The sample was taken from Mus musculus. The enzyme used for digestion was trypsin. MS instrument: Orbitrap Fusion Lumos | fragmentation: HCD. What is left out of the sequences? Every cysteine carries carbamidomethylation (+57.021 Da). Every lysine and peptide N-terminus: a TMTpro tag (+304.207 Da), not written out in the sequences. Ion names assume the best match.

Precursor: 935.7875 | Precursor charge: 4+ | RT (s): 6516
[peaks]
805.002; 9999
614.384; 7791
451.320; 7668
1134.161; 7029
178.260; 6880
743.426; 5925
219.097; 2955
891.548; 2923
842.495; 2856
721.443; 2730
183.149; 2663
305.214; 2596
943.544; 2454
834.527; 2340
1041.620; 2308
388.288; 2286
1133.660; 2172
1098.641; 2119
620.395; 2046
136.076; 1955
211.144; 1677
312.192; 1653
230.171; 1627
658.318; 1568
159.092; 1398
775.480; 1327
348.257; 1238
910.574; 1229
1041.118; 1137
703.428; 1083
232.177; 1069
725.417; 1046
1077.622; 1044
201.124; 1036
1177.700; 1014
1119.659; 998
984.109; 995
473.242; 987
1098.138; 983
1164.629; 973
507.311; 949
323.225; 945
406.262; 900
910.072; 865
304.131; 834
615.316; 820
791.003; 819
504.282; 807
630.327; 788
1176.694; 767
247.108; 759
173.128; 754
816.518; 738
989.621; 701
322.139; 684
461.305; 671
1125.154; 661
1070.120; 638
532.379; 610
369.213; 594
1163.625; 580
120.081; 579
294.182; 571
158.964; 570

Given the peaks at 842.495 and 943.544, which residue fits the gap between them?
The gap comes to 101.049. The residue that fits is threonine (T), residue mass 101.048.

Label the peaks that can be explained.
b9^2+ = 805.002; y2 = 614.384; y1 = 451.320; y3 = 743.426; b6 = 891.548; y4 = 842.495; b4 = 721.443; internal PL-CO = 183.149; whole tag = 305.214; y5 = 943.544; b5 = 834.527; b13^2+ isotope = 1041.620; b16^2+ = 1133.660; b15^2+ isotope = 1098.641; b3 = 620.395; immonium Y = 136.076; internal PL = 211.144; internal PIT = 312.192; immonium W = 159.092; internal GWVK = 775.480; b11^2+ isotope = 910.574; b13^2+ = 1041.118; b4-H2O = 703.428; y3-H2O = 725.417; b7 = 1077.622; internal TV = 201.124; b8 isotope = 1177.700; internal PLFD = 473.242; b15^2+ = 1098.138; b2 = 507.311; b1 = 406.262; b11^2+ = 910.072; internal TGY-H2O = 304.131; b8 = 1176.694; internal TV-CO = 173.128; b5-H2O = 816.518; internal TGY = 322.139; b16-NH3^2+ = 1125.154; internal VK = 532.379; internal PITG = 369.213; y7 = 1163.625; immonium F = 120.081; internal PIT-H2O = 294.182

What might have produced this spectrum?
TTITIGWVKPLFDGGAPITGYTVEYK, probability 99%

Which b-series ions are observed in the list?
b1, b2, b3, b4, b5, b6, b7, b8, b9, b11, b13, b15 and b16.

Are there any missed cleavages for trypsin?
None present.

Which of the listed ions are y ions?
y1, y2, y3, y4, y5 and y7.

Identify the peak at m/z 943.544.
m/z 943.544 corresponds to y5, i.e. the last 5 residues (TVEYK), charge 1+.